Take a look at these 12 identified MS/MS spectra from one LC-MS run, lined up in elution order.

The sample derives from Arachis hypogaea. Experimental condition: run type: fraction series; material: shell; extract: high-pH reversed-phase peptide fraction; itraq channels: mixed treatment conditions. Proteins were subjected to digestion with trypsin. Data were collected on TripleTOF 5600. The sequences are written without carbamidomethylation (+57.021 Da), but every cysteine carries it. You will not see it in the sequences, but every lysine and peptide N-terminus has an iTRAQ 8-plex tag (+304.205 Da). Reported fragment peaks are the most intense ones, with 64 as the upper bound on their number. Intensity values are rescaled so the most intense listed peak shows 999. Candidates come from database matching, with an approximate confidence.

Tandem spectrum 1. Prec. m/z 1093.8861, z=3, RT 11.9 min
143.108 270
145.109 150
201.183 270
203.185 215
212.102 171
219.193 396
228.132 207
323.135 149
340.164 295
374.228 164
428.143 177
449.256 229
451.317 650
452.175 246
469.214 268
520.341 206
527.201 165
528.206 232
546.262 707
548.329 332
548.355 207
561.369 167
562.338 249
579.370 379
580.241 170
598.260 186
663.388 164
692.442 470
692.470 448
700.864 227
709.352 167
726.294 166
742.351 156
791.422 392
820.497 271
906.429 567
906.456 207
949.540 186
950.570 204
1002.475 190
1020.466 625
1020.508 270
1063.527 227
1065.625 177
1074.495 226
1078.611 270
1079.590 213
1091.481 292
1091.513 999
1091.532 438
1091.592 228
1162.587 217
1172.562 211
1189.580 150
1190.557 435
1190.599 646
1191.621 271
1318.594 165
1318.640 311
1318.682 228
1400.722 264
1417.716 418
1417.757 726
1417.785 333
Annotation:
451.317: y1
579.370: y2
692.470: y3
1078.611: y6
1417.757: y9
548.329: b3
791.422: b5
906.456: b6
1020.508: b7
1091.532: b8
1190.599: b9
1318.640: b10
1417.716: b11
561.369: y2-H2O
700.864: y9-NH3++
1002.475: b7-H2O
1074.495: b8-NH3
1172.562: b9-H2O
1400.722: b11-NH3
520.341: a3
340.164: QPN internal
ID: SGVNEDNAVQVDDSQPNQEEQLQK
Probability correct: 99%

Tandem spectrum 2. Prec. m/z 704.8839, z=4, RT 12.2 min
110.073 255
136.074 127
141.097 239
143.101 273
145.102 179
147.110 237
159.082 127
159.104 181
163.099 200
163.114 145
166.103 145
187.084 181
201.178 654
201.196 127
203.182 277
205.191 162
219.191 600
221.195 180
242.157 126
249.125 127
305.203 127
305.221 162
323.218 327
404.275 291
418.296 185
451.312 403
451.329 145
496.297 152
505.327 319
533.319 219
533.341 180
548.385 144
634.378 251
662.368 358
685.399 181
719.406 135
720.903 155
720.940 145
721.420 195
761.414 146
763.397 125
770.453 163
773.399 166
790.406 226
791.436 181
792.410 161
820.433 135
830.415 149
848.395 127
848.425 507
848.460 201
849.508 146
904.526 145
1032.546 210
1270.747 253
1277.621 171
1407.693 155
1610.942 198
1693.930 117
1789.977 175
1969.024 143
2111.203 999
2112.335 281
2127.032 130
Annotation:
451.312: y1
1270.747: y5
685.399: y6++
720.940: y7++
770.453: y8++
1610.942: y9
849.508: y10++
404.275: b1
533.319: b2
662.368: b3
848.425: b5
1277.621: b10
773.399: b4-H2O
830.415: b5-H2O
505.327: a2
634.378: a3
820.433: a5
ID: VEEEGPSSSAVAVEEEKK
Probability correct: 99%

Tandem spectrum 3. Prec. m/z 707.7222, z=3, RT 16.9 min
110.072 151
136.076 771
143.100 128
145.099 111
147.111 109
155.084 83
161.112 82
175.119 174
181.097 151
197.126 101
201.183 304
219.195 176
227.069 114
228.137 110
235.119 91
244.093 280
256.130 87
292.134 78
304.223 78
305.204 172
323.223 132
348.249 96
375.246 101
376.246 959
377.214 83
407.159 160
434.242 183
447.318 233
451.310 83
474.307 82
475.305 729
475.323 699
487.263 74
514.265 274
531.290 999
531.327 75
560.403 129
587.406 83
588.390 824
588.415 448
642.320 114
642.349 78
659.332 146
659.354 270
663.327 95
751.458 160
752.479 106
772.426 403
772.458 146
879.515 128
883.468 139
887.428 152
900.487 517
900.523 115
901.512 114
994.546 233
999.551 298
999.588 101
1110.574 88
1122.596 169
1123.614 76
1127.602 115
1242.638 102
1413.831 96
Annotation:
175.119: y1
377.214: y3
434.242: y4
531.290: y5
659.354: y6
772.426: y7
900.487: y8
999.551: y9
1127.602: y10
1242.638: y11
376.246: b1
475.323: b2
751.458: b4
879.515: b5
994.546: b6
1122.596: b7
514.265: y5-NH3
642.320: y6-NH3
883.468: y8-NH3
1110.574: y10-NH3
348.249: a1
447.318: a2
560.403: a3
244.093: QD internal
256.130: PGT internal
136.076: imm(Y)
ID: AVIYQDQVQIQPGTTR
Probability correct: 99%

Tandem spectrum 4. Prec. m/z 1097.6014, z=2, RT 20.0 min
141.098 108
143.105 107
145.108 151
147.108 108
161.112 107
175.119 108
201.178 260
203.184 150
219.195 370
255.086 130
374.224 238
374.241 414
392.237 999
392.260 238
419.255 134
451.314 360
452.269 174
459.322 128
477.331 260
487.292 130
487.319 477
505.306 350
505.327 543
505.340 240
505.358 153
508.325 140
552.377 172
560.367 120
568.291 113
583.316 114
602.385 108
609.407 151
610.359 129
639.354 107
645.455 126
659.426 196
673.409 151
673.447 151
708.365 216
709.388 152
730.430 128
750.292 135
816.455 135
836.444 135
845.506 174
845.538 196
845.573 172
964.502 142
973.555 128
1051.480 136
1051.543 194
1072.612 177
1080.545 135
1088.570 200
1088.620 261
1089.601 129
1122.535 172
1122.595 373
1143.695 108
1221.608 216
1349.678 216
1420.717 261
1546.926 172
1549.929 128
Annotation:
175.119: y1
708.365: y6
964.502: y8
1122.535: y10
1221.608: y11
1349.678: y12
1420.717: y13
392.237: b1
505.327: b2
602.385: b3
673.409: b4
845.506: b6
973.555: b7
1072.612: b8
487.319: b2-H2O
477.331: a2
1088.570: precursor-H2O++
ID: SLPATAQVASQQGEYLAR
Probability correct: 99%

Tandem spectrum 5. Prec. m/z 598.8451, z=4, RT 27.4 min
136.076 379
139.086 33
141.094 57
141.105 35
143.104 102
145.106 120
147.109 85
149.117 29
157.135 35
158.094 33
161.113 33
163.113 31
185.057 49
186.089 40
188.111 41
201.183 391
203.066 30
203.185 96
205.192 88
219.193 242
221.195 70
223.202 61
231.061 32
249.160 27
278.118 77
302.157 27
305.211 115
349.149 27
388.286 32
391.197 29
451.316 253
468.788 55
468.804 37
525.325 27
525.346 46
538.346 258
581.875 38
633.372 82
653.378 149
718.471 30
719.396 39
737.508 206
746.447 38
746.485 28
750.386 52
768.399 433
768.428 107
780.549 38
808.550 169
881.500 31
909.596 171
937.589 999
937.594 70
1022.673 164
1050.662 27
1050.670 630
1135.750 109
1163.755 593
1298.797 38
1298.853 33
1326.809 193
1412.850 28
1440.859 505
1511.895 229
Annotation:
451.316: y1
538.346: y2
653.378: y3
768.399: y4
737.508: b1
808.550: b2
937.594: b3
1050.670: b4
1163.755: b5
1326.809: b6
1440.859: b7
1511.895: b8
750.386: y4-H2O
719.396: y10-H2O++
780.549: a2
909.596: a3
1022.673: a4
203.066: DS internal
231.061: DD internal
349.149: YNA internal
391.197: LYN internal
136.076: imm(Y)
305.211: intact tag
ID: KAEILYNAIDDSK
Probability correct: 99%

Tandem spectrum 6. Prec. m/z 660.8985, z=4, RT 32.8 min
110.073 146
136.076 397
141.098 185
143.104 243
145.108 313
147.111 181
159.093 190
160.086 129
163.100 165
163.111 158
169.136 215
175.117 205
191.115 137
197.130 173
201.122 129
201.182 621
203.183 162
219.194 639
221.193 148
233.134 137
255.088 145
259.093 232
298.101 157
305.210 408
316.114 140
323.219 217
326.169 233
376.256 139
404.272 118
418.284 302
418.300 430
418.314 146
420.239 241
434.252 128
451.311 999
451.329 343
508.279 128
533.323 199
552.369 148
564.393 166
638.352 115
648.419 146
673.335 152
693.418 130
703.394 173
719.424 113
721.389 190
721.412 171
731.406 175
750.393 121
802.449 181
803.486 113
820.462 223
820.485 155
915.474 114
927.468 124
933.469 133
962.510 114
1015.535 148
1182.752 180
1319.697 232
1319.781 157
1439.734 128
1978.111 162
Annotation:
451.311: y1
1182.752: y5
648.419: y6++
418.300: b1
533.323: b2
721.412: b4
820.462: b5
703.394: b4-H2O
802.449: b5-H2O
326.169: PVE internal
305.210: intact tag
ID: IDTSVPVEVTIGELKK
Probability correct: 90%

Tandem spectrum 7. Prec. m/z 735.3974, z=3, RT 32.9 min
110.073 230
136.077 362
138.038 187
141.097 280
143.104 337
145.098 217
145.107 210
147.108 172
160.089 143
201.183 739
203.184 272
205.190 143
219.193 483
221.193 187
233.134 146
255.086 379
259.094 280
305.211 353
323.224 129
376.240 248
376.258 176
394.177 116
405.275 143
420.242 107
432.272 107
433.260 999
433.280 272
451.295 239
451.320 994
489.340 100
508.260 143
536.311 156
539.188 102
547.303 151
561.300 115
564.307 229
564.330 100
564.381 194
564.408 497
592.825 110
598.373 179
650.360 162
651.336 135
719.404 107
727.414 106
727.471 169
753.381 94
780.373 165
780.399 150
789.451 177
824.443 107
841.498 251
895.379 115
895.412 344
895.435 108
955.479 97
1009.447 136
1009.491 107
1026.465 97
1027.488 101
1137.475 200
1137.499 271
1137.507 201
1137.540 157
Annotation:
451.320: y1
564.408: y2
727.471: y3
841.498: y4
598.373: y7++
564.307: b2
651.336: b3
780.399: b4
895.412: b5
1009.447: b6
1137.507: b7
405.275: a1
536.311: a2
136.077: imm(Y)
305.211: intact tag
ID: QMSEDNQLLNYLK
Probability correct: 99%

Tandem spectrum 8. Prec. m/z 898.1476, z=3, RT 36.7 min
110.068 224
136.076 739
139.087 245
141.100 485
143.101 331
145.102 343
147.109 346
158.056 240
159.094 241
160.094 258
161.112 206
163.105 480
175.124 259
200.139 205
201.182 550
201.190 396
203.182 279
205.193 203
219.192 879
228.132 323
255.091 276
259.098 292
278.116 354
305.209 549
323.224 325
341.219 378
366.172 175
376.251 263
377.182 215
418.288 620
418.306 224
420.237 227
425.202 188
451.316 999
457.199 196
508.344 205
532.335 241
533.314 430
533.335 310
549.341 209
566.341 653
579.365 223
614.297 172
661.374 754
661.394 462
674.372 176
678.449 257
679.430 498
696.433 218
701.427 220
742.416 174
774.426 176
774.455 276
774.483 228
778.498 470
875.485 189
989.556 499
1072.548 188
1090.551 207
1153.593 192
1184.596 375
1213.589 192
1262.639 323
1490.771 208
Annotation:
451.316: y1
566.341: y2
679.430: y3
778.498: y4
418.288: b1
533.314: b2
661.374: b3
774.455: b4
989.556: b6
377.182: YNV internal
136.076: imm(Y)
305.209: intact tag
ID: IDQLTNTNGYNVNYVLDK
Probability correct: 90%

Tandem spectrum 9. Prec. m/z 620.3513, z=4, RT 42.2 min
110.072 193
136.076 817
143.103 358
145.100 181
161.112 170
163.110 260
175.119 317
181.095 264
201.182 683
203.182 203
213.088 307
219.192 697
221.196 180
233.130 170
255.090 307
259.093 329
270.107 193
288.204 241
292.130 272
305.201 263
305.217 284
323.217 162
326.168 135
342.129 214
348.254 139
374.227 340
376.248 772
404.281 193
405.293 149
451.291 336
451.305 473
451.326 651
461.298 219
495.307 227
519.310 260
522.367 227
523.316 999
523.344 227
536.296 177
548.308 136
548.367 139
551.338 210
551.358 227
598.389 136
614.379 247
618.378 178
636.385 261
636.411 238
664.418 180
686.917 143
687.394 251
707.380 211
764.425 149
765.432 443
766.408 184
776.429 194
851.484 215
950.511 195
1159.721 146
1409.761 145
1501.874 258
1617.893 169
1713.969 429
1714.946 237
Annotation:
451.326: y1
522.367: y6++
686.917: y9++
1501.874: y10
1713.969: y12
376.248: b1
523.316: b2
636.411: b3
765.432: b4
348.254: a1
342.129: EPD internal
ID: AFIEPDEAEELLRPLK
Probability correct: 99%

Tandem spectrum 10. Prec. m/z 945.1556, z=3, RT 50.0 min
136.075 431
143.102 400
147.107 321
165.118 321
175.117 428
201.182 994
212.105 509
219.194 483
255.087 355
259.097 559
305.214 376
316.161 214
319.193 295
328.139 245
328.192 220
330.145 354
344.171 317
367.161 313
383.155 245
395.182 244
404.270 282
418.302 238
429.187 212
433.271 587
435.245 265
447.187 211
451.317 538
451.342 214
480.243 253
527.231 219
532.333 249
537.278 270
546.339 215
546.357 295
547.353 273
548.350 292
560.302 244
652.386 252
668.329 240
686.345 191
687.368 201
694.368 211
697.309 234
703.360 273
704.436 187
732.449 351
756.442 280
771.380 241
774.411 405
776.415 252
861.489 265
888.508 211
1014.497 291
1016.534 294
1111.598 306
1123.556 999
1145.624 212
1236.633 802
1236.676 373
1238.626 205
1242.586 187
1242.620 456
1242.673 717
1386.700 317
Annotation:
175.117: y1
703.360: y6
774.411: y7
1016.534: y9
1242.620: y11
1386.700: y13
433.271: b1
546.357: b2
732.449: b3
861.489: b4
1123.556: b6
316.161: y3-NH3
686.345: y6-NH3
435.245: y8-H2O++
704.436: a3
668.329: PEELAQ internal
305.214: intact tag
ID: QIWEFDPNLGSPEELAQIEASR
Probability correct: 99%

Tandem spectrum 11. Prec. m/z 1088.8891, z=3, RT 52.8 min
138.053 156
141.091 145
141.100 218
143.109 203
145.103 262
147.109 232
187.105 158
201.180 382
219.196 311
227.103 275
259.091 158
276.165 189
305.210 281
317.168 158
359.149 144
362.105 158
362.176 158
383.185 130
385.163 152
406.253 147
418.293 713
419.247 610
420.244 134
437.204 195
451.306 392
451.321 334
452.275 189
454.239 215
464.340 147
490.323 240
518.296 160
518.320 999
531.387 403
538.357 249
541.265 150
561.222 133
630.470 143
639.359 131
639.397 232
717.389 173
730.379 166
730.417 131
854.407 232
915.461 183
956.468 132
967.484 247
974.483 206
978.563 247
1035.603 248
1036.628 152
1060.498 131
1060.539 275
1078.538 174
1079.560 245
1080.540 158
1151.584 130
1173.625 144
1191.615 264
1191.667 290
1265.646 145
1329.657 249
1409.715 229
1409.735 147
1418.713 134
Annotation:
451.321: y1
538.357: y2
639.397: y3
978.563: y6
1035.603: y7
518.296: y7++
419.247: b1
518.320: b2
854.407: y13-H2O++
1060.539: b8-NH3
1173.625: b9-NH3
490.323: a2
305.210: intact tag
ID: NVPNGFGSIFAMDDVMTEGPELTSK
Probability correct: 90%

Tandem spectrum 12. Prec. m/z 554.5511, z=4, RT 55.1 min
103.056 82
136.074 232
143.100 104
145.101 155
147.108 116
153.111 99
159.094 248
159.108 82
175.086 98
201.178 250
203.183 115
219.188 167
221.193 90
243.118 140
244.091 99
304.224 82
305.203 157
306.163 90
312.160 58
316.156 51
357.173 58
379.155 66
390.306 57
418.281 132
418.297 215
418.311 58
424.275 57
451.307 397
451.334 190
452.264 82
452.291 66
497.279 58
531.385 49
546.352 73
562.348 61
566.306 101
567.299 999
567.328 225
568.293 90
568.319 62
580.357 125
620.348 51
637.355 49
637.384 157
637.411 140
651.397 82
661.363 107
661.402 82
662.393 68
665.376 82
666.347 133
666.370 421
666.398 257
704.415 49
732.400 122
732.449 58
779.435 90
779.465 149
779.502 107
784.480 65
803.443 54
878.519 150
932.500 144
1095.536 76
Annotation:
451.307: y1
580.357: y2
651.397: y3
878.519: y5
418.297: b1
546.352: b2
803.443: b5
932.500: b6
1095.536: b7
562.348: y2-H2O
390.306: a1
136.074: imm(Y)
ID: LQDAAEYIENLAEK
Probability correct: 90%